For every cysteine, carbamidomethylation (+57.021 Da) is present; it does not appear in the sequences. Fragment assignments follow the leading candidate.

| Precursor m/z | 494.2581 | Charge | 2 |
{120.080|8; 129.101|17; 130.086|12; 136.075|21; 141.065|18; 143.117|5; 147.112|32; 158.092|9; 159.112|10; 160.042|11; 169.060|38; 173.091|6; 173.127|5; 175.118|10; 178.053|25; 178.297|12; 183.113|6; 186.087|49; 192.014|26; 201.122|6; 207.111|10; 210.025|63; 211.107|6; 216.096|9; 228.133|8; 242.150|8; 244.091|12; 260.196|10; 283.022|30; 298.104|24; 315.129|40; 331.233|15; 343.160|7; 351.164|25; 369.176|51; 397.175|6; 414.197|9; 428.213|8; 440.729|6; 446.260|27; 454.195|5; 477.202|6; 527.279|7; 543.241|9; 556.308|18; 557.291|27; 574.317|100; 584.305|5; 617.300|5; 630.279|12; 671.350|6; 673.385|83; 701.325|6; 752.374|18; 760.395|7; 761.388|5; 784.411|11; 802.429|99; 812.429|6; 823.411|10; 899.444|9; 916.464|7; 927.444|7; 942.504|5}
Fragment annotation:
mz,ion
147.112,y1
260.196,y2
331.233,y3
446.260,y4
574.317,y5
673.385,y6
802.429,y7
916.464,y8
186.087,b2
315.129,b3
414.197,b4
129.101,y1-18
130.086,y1-17
556.308,y5-18
557.291,y5-17
784.411,y7-18
899.444,y8-17
169.060,b2-17
298.104,b3-17
397.175,b4-17
158.092,a2
216.096,internal NE-28
228.133,internal VQ
244.091,internal NE
343.160,internal NEV
428.213,internal QDAI
Peptide call: ANEVQDAIK
Certainty: 0.99
Modifications: none | Theoretical neutral mass: 986.5033 Da | Precursor mass error: -1.6 ppm | Share of listed intensity explained: 59% | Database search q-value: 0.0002 | Precursor neutral mass: 986.502 Da

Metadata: Enzymatic digestion was performed using trypsin. Instrument = LTQ Orbitrap Elite; fragmentation = HCD.